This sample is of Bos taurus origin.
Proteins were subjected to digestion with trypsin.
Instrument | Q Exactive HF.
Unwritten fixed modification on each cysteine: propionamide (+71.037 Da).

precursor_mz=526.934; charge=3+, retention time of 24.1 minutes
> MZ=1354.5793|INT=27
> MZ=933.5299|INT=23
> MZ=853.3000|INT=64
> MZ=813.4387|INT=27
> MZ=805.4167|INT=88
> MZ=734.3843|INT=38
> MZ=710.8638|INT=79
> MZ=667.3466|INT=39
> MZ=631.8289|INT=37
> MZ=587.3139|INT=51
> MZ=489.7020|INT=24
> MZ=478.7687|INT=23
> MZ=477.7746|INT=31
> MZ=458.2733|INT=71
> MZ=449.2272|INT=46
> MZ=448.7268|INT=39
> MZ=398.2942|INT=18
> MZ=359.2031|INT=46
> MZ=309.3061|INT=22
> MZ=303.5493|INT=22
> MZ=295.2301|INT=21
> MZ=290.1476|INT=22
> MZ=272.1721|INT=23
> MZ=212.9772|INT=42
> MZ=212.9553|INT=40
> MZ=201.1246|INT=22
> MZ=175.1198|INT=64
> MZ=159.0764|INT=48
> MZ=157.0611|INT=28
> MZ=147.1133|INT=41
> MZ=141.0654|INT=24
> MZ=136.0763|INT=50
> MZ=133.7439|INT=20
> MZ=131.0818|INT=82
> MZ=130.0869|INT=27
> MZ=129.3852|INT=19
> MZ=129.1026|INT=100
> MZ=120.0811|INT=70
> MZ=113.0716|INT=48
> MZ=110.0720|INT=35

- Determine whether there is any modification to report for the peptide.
  No, none.

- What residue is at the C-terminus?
  R, that is, arginine.

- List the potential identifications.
  GTSANNTKAFEVSPR
Estimated probability: 99%

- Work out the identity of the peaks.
  120.0811 = imm F | 131.0818 = a2 | 141.0654 = b2-H2O | 159.0764 = b2 | 175.1198 = y1 | 272.1721 = y2 | 359.2031 = y3 | 458.2733 = y4 | 587.3139 = y5 | 631.8289 = y11 2+ | 667.3466 = y12 2+ | 710.8638 = y13 2+ | 734.3843 = y6 | 805.4167 = y7

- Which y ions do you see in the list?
  y1, y2, y3, y4, y5, y6, y7, y11, y12 and y13.

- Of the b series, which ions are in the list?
  b2.

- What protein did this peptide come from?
  Villin-1 (VIL1, Q3SZP7), residues 522 to 536.